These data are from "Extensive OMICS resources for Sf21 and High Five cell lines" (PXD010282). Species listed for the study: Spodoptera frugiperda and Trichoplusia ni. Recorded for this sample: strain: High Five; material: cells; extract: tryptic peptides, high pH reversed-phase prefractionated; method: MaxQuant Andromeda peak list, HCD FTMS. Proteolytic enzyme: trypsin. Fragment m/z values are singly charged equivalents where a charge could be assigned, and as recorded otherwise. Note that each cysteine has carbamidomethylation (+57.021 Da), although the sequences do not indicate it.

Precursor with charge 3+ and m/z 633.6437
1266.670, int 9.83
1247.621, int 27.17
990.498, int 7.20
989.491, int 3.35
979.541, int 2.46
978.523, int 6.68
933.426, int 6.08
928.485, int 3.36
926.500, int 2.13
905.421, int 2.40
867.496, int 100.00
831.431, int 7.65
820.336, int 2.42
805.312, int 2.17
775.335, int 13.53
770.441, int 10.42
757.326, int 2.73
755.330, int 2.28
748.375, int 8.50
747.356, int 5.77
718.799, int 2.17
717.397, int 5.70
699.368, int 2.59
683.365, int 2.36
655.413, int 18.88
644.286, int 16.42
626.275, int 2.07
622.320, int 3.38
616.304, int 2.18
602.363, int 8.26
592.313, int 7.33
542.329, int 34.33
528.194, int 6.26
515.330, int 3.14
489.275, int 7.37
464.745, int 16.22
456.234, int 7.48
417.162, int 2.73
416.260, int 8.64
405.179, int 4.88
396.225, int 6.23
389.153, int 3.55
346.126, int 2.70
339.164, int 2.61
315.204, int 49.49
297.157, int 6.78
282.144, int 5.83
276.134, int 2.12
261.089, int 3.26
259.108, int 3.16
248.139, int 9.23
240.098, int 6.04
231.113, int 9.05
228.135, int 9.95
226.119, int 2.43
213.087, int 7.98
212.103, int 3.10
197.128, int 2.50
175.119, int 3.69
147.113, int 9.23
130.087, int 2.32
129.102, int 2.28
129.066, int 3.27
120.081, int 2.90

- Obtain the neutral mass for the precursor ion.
  The neutral mass is 1897.909 Da, from (m/z − 1.00728) × 3.

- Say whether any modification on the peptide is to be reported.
  None to report.

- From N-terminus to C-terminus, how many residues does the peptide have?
  17 amino acid residues.

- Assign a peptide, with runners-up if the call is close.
  VQATDEMEQPDLPQAVK
Match probability: 99%

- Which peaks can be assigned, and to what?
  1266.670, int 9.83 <none>
1247.621, int 27.17 <none>
990.498, int 7.20 <none>
989.491, int 3.35 <none>
979.541, int 2.46 <none>
978.523, int 6.68 <y9-NH3>
933.426, int 6.08 <none>
928.485, int 3.36 <none>
926.500, int 2.13 <none>
905.421, int 2.40 <none>
867.496, int 100.00 <y8>
831.431, int 7.65 <none>
820.336, int 2.42 <none>
805.312, int 2.17 <none>
775.335, int 13.53 <b7>
770.441, int 10.42 <y7>
757.326, int 2.73 <b7-H2O>
755.330, int 2.28 <none>
748.375, int 8.50 <none>
747.356, int 5.77 <none>
718.799, int 2.17 <none>
717.397, int 5.70 <none>
699.368, int 2.59 <none>
683.365, int 2.36 <none>
655.413, int 18.88 <y6>
644.286, int 16.42 <b6>
626.275, int 2.07 <b6-H2O>
622.320, int 3.38 <int PDLPQA>
616.304, int 2.18 <none>
602.363, int 8.26 <none>
592.313, int 7.33 <none>
542.329, int 34.33 <y5>
528.194, int 6.26 <none>
515.330, int 3.14 <none>
489.275, int 7.37 <y9-H2O²⁺>
464.745, int 16.22 <none>
456.234, int 7.48 <none>
417.162, int 2.73 <int ATDE>
416.260, int 8.64 <none>
405.179, int 4.88 <none>
396.225, int 6.23 <int PQAV>
389.153, int 3.55 <none>
346.126, int 2.70 <int TDE>
339.164, int 2.61 <none>
315.204, int 49.49 <none>
297.157, int 6.78 <int PQA>
282.144, int 5.83 <b3-NH3>
276.134, int 2.12 <none>
261.089, int 3.26 <int EM>
259.108, int 3.16 <none>
248.139, int 9.23 <none>
240.098, int 6.04 <none>
231.113, int 9.05 <none>
228.135, int 9.95 <b2>
226.119, int 2.43 <int QP>
213.087, int 7.98 <int PD>
212.103, int 3.10 <none>
197.128, int 2.50 <none>
175.119, int 3.69 <none>
147.113, int 9.23 <y1>
130.087, int 2.32 <y1-NH3>
129.102, int 2.28 <y1-H2O>
129.066, int 3.27 <none>
120.081, int 2.90 <none>

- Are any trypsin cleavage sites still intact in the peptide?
  It has none.

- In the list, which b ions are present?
  b2, b6 and b7.

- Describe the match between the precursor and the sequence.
  With a calculated m/z of 633.6437, the error comes to +0.1 ppm.

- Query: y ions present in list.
  y1, y5, y6, y7 and y8.